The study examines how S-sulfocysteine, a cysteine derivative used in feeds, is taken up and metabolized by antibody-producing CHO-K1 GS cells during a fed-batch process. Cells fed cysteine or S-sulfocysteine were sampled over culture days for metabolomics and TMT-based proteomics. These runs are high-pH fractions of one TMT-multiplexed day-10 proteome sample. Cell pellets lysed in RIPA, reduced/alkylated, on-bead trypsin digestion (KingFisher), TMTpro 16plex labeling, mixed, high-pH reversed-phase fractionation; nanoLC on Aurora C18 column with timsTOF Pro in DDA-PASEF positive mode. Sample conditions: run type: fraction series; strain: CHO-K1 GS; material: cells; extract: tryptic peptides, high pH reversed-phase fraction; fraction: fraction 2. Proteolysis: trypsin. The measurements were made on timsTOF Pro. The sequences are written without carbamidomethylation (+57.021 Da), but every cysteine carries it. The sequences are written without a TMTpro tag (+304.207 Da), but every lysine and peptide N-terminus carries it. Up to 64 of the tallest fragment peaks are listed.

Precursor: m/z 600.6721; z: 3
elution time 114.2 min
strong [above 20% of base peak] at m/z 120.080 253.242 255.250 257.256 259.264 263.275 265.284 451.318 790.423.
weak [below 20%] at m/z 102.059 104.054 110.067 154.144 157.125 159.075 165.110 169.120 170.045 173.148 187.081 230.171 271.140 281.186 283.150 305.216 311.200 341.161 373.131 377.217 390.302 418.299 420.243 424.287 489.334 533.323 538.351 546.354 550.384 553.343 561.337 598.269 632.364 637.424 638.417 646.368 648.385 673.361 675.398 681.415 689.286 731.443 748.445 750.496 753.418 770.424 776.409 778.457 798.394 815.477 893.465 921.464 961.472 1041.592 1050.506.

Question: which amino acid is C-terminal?
Lysine, symbol K.

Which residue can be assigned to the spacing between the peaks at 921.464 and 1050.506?
Here the gap is 129.042, a match for glutamate (E) with its residue mass of 129.043.

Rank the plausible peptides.
1) LAGEDMEISVK: 99%

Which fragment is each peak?
- 104.054: Imm-M
- 305.216: tag ion
- 373.131: AGED internal
- 390.302: a1
- 418.299: b1
- 451.318: y1
- 489.334: b2
- 546.354: b3
- 550.384: y2
- 637.424: y3
- 675.398: b4
- 750.496: y4
- 790.423: b5
- 893.465: a6
- 921.464: b6
- 1050.506: b7

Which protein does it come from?
Calpain-1 catalytic subunit (I79_024883, G3ILW1), residues 553 to 563; it is shared, with other genes numbering 1.